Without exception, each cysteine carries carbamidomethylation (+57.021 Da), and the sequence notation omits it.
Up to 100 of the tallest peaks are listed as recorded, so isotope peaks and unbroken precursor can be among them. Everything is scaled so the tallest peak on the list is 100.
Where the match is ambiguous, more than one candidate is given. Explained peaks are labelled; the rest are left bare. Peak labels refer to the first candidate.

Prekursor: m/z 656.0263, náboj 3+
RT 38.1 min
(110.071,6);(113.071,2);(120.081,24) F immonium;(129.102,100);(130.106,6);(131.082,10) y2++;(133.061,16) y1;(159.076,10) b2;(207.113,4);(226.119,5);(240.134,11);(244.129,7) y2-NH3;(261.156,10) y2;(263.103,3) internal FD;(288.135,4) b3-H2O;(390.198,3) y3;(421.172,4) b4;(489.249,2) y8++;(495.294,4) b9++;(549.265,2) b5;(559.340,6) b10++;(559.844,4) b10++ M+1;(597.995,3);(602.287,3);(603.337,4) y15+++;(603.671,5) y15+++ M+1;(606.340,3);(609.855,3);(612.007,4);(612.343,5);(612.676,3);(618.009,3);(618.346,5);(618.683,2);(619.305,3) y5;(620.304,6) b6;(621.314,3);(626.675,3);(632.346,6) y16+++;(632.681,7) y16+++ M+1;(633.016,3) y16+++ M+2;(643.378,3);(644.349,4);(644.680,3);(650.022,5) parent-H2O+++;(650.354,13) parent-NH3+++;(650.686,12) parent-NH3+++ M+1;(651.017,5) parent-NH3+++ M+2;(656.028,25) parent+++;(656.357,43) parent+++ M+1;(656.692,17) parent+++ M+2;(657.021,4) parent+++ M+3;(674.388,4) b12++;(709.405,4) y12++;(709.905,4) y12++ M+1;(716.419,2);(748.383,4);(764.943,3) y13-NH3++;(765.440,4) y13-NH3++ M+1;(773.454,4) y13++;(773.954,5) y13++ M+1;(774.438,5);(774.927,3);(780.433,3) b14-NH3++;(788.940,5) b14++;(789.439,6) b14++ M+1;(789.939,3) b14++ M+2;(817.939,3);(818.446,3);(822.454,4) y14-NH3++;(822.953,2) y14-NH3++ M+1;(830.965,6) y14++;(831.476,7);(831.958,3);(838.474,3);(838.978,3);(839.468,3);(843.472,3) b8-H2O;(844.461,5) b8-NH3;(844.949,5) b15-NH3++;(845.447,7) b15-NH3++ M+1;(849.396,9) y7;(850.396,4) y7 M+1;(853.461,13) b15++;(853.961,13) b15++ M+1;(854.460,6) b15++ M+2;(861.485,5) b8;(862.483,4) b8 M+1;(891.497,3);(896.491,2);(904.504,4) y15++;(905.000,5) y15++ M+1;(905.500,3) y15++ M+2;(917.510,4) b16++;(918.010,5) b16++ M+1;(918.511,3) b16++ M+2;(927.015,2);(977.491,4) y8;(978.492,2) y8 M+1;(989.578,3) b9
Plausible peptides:
* ASFDKAKLKKTETQEKN - secure
Modified residues: none
Chemical formula: C85H144N24O29
Precursor error: +2.0 ppm
Explained intensity: 66%
Organism: Homo sapiens
Observed mass: 1965.057 Da
Residues whose order the peaks leave open: K7-L8, T11-E12, T13-Q14

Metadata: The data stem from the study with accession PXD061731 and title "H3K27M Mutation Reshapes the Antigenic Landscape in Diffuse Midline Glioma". The analysed material came from Homo sapiens. Recorded for this sample: strain: BT245; material: cells; genotype: H3K27M knockout (mutant H3F3A allele disrupted); health: diffuse midline glioma, H3K27-altered; treatment: untreated; medium: tumour stem medium; extract: HLA class I immunoprecipitation (W6/32). Digestion enzyme: none used. MS2 spectra: HCD, acquired on Orbitrap Exploris 480.